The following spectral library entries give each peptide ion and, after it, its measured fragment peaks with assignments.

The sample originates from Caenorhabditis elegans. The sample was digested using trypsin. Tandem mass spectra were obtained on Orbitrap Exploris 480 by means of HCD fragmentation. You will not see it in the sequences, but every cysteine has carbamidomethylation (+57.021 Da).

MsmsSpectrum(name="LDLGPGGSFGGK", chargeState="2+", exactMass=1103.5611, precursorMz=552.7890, mz_array=np.array([120.080, 129.102, 136.075, 143.117, 147.089, 168.338, 171.112, 175.118, 183.112, 187.107, 201.122, 215.139, 217.706, 229.117, 232.139, 243.133, 261.154, 278.114, 286.137, 286.866, 290.380, 353.678, 382.186, 408.221, 444.229, 558.280, 601.798, 609.292, 617.284, 675.340, 675.835, 706.346, 738.391, 763.368, 771.338, 771.843, 876.455, 991.481, 1025.513, 1026.536]), intensity_array=np.array([413, 201, 168, 132, 52, 53, 115, 138, 127, 92, 309, 59, 58, 623, 103, 95, 128, 66, 98, 55, 53, 629, 266, 94, 156, 98, 148, 259, 57, 88, 178, 999, 148, 964, 286, 308, 308, 236, 87, 80]), ion=["immonium F", "y1-H2O", "", "internal LG-CO", "", "", "internal LG", "", "", "y2-NH3", "a2", "", "", "b2", "", "", "y3", "", "internal DLG", "", "", "y8++", "y9++", "y4", "", "", "", "y7", "", "", "", "y8", "", "y9", "", "", "y10", "y11", "", ""])
Probability: 0.99

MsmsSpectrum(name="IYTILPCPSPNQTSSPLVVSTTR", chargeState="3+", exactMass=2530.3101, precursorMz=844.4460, mz_array=np.array([134.228, 196.360, 215.137, 230.094, 249.160, 258.090, 277.154, 328.223, 360.135, 360.186, 378.200, 436.758, 442.172, 464.244, 473.271, 491.285, 563.313, 586.361, 604.365, 608.275, 662.383, 743.897, 781.325, 835.931, 836.938, 872.519, 873.512, 916.457, 955.984, 956.460, 959.544, 964.469, 1021.517, 1046.587, 1085.354, 1147.634, 1486.777, 1488.760, 1729.774, 2374.848, 2581.952]), intensity_array=np.array([156, 169, 186, 193, 307, 516, 490, 199, 195, 767, 695, 239, 302, 551, 519, 658, 564, 343, 175, 170, 330, 470, 286, 296, 333, 999, 749, 256, 233, 256, 362, 904, 252, 858, 219, 539, 489, 193, 183, 324, 214]), ion=["", "", "internal TI", "internal PC-CO", "a2", "internal PC", "b2", "internal TIL", "", "b3-H2O", "b3", "y8++", "internal PCPS", "y4", "b4-H2O", "b4", "y5", "b5-H2O", "b5", "", "y6", "y14++", "", "y16++", "", "y8", "", "", "y18-NH3++", "", "y9", "y18++", "", "y10", "", "y11", "y14", "", "", "", ""])
Probability: 0.99

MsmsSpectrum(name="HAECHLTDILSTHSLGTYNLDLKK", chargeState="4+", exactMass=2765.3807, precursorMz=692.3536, mz_array=np.array([129.102, 130.085, 136.075, 147.112, 209.102, 275.206, 304.122, 318.120, 330.163, 360.662, 374.661, 388.291, 416.180, 425.185, 473.691, 482.698, 496.570, 496.904, 498.171, 503.314, 505.902, 525.240, 525.913, 528.910, 534.913, 539.239, 563.271, 566.604, 591.610, 591.948, 595.782, 607.233, 619.299, 630.293, 635.233, 671.807, 680.817, 683.595, 683.846, 684.087, 687.852, 688.098, 688.346, 688.590, 688.836, 694.877, 730.434, 789.414, 845.456, 877.115, 877.434, 893.499, 901.993, 959.518, 994.552, 1001.032, 1010.039, 1051.573, 1066.564, 1075.988, 1076.496, 1164.649, 1190.555, 1251.690]), intensity_array=np.array([954, 108, 189, 279, 229, 209, 736, 999, 97, 177, 563, 248, 110, 438, 105, 722, 113, 143, 113, 98, 307, 136, 109, 317, 506, 349, 112, 136, 134, 162, 178, 104, 166, 183, 537, 205, 176, 137, 193, 157, 446, 914, 729, 365, 181, 165, 153, 137, 204, 153, 163, 191, 167, 243, 161, 169, 608, 636, 99, 115, 167, 295, 171, 358]), ion=["y1-H2O", "y1-NH3", "immonium Y", "y1", "b2", "y2", "", "b5++", "internal LTD", "", "b6++", "y3", "b7-H2O++", "b7++", "b8-H2O++", "b8++", "", "", "b4", "y4", "b13+++", "", "", "", "b14+++", "b9++", "", "", "b16+++", "b16+++ iso1", "b10++", "a5", "", "b11-H2O++", "b5", "", "b12-H2O++", "", "", "", "precursor-H2O++++", "precursor-NH3++++", "precursor-NH3++++ iso1", "", "", "y12++", "y6", "", "y15++", "y23+++", "", "y7", "y16++", "y17++", "y8", "y18-H2O++", "y18++", "y9", "", "b19++", "b19++ iso1", "y10", "b10", "y11"])
Probability: 0.99